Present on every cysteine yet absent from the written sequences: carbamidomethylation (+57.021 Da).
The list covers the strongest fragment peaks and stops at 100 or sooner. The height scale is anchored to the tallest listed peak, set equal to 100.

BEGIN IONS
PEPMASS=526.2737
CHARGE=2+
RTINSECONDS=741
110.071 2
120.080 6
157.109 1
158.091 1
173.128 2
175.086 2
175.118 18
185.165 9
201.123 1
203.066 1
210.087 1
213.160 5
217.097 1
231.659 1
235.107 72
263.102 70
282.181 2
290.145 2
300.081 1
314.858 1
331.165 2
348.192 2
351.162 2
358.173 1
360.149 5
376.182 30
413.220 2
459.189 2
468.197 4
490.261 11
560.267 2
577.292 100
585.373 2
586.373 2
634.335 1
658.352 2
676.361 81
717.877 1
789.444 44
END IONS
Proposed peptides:
1. DFLVSISDR, 99%
Formula: C46H74N12O16; Mass error: -1.6 ppm; Explained intensity: 94%; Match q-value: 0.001; Residues whose order the peaks leave open: D1-F2, I6-S7
Ion assignments: 120.080 immonium F | 157.109 y1-H2O | 158.091 y1-NH3 | 173.128 internal SI-CO | 175.118 y1 | 185.165 internal LV-CO | 201.123 internal SI | 203.066 internal SD | 213.160 internal LV | 235.107 a2 | 263.102 b2 | 290.145 y2 | 348.192 a3 | 358.173 b3-H2O | 360.149 y3-NH3 | 376.182 b3 | 490.261 y4 | 560.267 y5-NH3 | 577.292 y5 | 658.352 y6-H2O | 676.361 y6 | 789.444 y7

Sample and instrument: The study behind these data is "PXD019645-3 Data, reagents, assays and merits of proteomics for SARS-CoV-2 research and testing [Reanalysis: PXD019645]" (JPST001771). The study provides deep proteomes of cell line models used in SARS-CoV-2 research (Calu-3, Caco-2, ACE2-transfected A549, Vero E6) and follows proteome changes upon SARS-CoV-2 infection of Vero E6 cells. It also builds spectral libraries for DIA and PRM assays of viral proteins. Recorded for this sample: material: cells. Cleavage enzyme: trypsin. MS used: Orbitrap Fusion Lumos.